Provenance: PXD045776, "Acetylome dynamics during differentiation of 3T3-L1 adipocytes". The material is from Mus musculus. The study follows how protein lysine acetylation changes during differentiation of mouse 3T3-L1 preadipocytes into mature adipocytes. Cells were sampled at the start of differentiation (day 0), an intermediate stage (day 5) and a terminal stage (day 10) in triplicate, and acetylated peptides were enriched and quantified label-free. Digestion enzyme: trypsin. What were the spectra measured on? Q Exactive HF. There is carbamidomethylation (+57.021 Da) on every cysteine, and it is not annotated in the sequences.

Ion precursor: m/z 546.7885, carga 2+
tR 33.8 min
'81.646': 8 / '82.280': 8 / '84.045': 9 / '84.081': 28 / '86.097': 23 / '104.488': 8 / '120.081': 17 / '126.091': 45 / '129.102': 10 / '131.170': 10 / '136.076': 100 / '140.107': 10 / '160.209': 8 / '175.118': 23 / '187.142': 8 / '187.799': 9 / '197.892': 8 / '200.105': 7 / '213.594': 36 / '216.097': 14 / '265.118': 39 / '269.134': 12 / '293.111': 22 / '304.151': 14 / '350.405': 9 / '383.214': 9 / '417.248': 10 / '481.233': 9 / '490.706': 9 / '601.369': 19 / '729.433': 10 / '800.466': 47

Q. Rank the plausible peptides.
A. YEAQK(prop)LER
Confidence: 90%

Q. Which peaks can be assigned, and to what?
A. y1 (175.118), y3 (417.248), y4 (601.369), y5 (729.433), y6 (800.466), b2 (293.111), a2 (265.118), int AQ (200.105), E-H2O immonium (84.045), L/I immonium (86.097), Y immonium (136.076)